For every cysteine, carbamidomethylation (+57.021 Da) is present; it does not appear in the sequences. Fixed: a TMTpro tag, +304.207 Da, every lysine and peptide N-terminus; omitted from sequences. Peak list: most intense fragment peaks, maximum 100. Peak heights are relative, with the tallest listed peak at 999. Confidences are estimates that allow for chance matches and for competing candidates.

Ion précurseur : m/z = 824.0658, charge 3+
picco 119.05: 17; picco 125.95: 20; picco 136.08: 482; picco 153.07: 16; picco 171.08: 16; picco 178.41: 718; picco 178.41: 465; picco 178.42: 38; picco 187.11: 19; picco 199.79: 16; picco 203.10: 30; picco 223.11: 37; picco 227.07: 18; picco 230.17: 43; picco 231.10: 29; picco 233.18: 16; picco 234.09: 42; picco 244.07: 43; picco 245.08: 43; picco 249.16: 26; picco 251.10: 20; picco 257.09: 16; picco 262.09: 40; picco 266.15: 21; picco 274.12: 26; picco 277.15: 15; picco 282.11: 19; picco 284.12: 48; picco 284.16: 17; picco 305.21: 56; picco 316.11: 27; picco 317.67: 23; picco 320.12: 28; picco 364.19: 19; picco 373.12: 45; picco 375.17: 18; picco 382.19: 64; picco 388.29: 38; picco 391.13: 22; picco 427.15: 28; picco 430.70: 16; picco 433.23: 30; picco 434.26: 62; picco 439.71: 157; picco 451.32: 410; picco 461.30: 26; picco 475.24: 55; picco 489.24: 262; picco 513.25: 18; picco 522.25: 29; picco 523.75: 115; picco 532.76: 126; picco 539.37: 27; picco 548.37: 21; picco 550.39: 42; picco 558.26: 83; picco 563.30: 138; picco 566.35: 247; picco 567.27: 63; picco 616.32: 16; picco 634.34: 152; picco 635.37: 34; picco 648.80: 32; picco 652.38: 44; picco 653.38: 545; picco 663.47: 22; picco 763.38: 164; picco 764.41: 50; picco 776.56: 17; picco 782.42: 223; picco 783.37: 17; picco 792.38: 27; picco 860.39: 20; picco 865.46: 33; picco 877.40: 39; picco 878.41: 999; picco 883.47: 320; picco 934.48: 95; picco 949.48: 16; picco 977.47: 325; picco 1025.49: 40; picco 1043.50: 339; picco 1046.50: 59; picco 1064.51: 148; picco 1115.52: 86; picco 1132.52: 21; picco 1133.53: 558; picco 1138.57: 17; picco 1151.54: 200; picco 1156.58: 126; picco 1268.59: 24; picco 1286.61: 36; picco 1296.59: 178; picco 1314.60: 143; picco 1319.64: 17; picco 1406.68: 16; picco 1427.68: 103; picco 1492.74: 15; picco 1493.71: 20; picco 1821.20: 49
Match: EEAEDVSSYLCTESDK, 0.99
Molecular formula: C91[13C]14H166N20[15N]4O41S | Calculated monoisotopic mass: 2469.1714 Da | Mass error: +1.7 ppm | Intensity explained: 69% | Backbone bonds with an ion: 15 of 15 | Species: Homo sapiens
Identified fragments: imm(Y) at 136.08, internal-VS at 187.11, internal-TE-CO at 203.10, internal-SY-CO at 223.11, internal-ED-H2O at 227.07, internal-TE at 231.10, internal-CT-CO at 234.09, internal-CT-H2O at 244.07, internal-ED at 245.08, internal-YL-CO at 249.16, internal-SY at 251.10, internal-CT at 262.09, internal-LC at 274.12, internal-YL at 277.15, whole tag at 305.21, internal-AED at 316.11, internal-SYL at 364.19, internal-CTE-H2O at 373.12, internal-LCT at 375.17, internal-CTE at 391.13, y5-H2O(2+) at 433.23, b1 at 434.26, y1 at 451.32, y6-H2O(2+) at 513.25, y6(2+) at 522.25, b2 at 563.30, y2 at 566.35, b3-H2O at 616.32, b3 at 634.34, y3-H2O at 635.37, y3 at 653.38, b4 at 763.38, y4-H2O at 764.41, y4 at 782.42, b5-H2O at 860.39, y5-H2O at 865.46, b5 at 878.41, y5 at 883.47, a6 at 949.48, b6 at 977.47, y6-H2O at 1025.49, y6 at 1043.50, b7-H2O at 1046.50, b7 at 1064.51, b8-H2O at 1133.53, y7-H2O at 1138.57, b8 at 1151.54, y7 at 1156.58, a9 at 1286.61, b9-H2O at 1296.59, b9 at 1314.60, y8 at 1319.64, y9 at 1406.68, b10 at 1427.68, y10 at 1493.71

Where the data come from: The sample material stems from Homo sapiens. The sample: strain: HCT116; material: cell lysate; extract: soluble fraction after 48-58 °C heat gradient; multiplexed treatments: water control, O-acetyl-ADP-ribose, ADP-ribose, nicotinamide, NAD, AMP (1 mM each). Peptides were produced with trypsin as the protease. Fragment spectra were generated by HCD and measured on Orbitrap Fusion Lumos.